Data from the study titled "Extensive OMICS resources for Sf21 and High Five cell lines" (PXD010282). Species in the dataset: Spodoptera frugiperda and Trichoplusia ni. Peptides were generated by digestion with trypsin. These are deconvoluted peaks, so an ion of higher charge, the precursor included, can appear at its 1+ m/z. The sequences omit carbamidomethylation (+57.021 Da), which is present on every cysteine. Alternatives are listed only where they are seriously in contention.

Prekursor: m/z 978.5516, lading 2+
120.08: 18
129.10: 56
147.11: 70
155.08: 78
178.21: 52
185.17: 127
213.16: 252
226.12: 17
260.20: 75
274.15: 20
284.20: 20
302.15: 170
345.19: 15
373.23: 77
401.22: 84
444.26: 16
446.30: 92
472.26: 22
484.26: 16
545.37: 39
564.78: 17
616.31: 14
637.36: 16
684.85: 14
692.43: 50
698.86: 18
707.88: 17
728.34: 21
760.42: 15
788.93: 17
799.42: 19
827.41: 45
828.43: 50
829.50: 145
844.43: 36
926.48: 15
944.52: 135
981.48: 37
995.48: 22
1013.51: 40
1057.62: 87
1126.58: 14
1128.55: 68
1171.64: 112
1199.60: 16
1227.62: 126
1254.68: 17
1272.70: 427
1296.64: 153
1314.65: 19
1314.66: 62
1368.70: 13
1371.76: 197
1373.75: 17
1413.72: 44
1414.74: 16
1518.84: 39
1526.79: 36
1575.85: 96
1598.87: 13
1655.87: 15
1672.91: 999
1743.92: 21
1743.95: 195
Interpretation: VLAPGFVTNLDHFVSVLK [0.99]
Chemical formula: C93H146N22O24
Calculated monoisotopic mass: 1955.0880 Da
Error: +0.3 ppm
Explained intensity: 75%
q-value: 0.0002
Taxon: Trichoplusia ni
Neutral mass: 1955.089 Da
Order not fixed by the main ion series: V1-L2
Interpreted peaks:
1672.91 y15
1272.70 y11
213.16 b2
1371.76 y12
1743.95 y16
302.15 int. PGF
829.50 y7
944.52 y8
185.17 a2
1171.64 y10
1575.85 y14
446.30 y4
1057.62 y9
401.22 int. PGFV
155.08 int. PG
260.20 y2
147.11 y1
129.10 y1-H2O
692.43 y6
545.37 y5
1518.84 y13
284.20 b3
799.42 b15²⁺
120.08 Imm-F
1254.68 y11-H2O
226.12 int. APG
1655.87 y15-NH3
616.31 int. PGFVTN